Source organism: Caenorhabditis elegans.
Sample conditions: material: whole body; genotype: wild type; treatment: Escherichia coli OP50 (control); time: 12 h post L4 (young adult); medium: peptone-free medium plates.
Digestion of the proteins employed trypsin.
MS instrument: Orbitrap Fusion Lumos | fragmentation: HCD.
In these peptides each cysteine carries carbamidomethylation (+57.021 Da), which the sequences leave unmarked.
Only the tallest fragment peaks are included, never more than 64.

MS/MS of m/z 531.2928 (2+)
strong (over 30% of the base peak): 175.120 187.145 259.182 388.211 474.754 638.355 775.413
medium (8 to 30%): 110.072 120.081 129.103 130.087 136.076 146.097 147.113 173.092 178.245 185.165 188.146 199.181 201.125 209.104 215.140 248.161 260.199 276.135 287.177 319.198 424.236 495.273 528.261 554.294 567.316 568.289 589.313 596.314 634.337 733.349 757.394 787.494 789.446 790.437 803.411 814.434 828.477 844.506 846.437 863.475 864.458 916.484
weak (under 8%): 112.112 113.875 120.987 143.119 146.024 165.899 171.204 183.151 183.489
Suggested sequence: [Delta:H(2)C(2)]-LFHATFATK
Estimated probability: 75%
Competing matches: n/a
Measured neutral mass: 1060.571 Da
Ions assigned:
mz,ion
147.113,y1
248.161,y2
319.198,y3
567.316,y5
638.355,y6
775.413,y7
388.211,y7++
287.177,b2
424.236,b3
495.273,b4
596.314,b5
814.434,b7
129.103,y1-H2O
130.087,y1-NH3
757.394,y7-H2O
112.112,a1
259.182,a2
173.092,internal AT
209.104,internal HA
110.072,H immonium
120.081,F immonium